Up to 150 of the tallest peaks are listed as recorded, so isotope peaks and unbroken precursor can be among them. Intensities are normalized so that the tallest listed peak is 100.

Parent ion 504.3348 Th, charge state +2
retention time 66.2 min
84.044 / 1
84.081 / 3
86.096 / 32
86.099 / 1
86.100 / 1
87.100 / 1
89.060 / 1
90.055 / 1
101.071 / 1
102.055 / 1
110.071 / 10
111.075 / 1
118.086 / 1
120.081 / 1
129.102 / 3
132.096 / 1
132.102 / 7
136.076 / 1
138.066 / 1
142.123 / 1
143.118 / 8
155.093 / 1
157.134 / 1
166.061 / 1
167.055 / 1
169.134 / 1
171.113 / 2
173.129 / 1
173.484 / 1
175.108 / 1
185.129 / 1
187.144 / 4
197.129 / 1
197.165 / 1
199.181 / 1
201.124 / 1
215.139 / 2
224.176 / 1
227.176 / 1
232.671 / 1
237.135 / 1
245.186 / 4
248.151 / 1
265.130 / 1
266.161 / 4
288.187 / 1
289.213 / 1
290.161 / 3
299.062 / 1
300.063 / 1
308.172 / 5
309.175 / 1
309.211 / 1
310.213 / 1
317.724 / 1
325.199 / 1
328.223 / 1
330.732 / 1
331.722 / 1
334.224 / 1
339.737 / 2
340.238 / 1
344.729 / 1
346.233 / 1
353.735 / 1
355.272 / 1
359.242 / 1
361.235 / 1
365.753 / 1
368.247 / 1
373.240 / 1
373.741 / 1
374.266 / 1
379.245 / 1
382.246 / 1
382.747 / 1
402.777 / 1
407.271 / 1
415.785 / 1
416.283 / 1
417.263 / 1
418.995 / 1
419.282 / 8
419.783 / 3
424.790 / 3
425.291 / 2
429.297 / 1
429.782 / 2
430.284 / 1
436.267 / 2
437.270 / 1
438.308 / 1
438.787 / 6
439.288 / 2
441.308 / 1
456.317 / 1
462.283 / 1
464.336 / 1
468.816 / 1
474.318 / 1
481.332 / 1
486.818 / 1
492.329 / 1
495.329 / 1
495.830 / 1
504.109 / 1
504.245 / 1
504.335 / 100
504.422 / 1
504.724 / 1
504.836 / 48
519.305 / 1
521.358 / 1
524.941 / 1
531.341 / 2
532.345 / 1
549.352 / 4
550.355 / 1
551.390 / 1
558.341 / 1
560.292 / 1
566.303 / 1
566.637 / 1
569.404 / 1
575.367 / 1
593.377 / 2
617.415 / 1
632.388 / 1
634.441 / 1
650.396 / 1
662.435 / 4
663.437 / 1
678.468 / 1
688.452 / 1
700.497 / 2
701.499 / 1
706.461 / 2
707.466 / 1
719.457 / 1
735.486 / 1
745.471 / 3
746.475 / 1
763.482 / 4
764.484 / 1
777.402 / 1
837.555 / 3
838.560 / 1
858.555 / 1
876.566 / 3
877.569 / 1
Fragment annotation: y1 +I = 132.102, y2 +L = 245.186, y3 +T = 346.233, y6 +KLL = 700.497, y7 +H = 837.555, y7(2+) = 419.282, y8(2+) +V = 468.816, b2 +AV = 171.113, b3 +H = 308.172, b4 +K = 436.267, b5 +L = 549.352, b6 +L = 662.435, b6(2+) = 331.722, b7 +T = 763.482, b7(2+) = 382.246, b8 +L = 876.566, b8(2+) = 438.787, y2-H2O = 227.176, y3-H2O = 328.223, y4-H2O = 441.308, b3-H2O = 290.161, b5-H2O = 531.341, b7-H2O = 745.471, b7-H2O(2+) = 373.240, b8-H2O = 858.555, b8-H2O(2+) = 429.782, a2 = 143.118, a5 = 521.358, a6 = 634.441, a7 = 735.486, prec-H2O(2+) = 495.329, prec(2+) = 504.335, int(LT-CO) = 187.144, int(LT-H2O) = 197.129, int(LT) = 215.139, int(VH) = 237.135, int(HK) = 266.161, int(KLL) = 355.272, int(HKL) = 379.245, int(KLLT) = 456.317, int(HKLL) = 492.329, Imm-K-NH3 = 84.081, Imm-L/I = 86.096, Imm-H = 110.071, Imm-L/I isotope = 87.100, Imm-H isotope = 111.075, b3 isotope = 309.175, b7-H2O(2+) isotope = 373.741, b7(2+) isotope = 382.747, y7(2+) isotope = 419.783, b8-H2O(2+) isotope = 430.284, b4 isotope = 437.270, b8(2+) isotope = 439.288, prec-H2O(2+) isotope = 495.830, prec(2+) isotope = 504.836, b5-H2O isotope = 532.345, b5 isotope = 550.355, b6 isotope = 663.437, y6 isotope = 701.499, b7-H2O isotope = 746.475, b7 isotope = 764.484, y7 isotope = 838.560, b8 isotope = 877.569
Best candidate: AVHKLLTLI - secure
PTMs: none
Formula: C48H86N12O11
Theoretical neutral mass: 1006.6539 Da
Explained intensity: 82%
Bonds covered: 8 of 8
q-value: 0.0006
Protein: DNA mismatch repair protein Msh6 (MSH6, P52701)
Position in protein: 1349-1357
Taxon: Homo sapiens
Precursor neutral mass: 1006.655 Da
Residues whose order the peaks leave open: none

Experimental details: Species of origin: Homo sapiens. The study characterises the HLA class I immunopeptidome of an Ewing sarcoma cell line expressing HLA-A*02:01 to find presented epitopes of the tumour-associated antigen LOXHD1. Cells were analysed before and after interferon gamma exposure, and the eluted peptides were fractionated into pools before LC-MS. Conditions of this sample: run type: fraction series; strain: SK-N-MC expressing HLA-A*02:01; material: cells; health: Ewing sarcoma; treatment: interferon gamma; dose: 100 IU/mL; time: 24 h; extract: HLA class I peptides (bb7.2 immunoprecipitation); fraction: 8. No protease was used to prepare these peptides. Note that the data were acquired on Orbitrap Fusion with HCD fragmentation.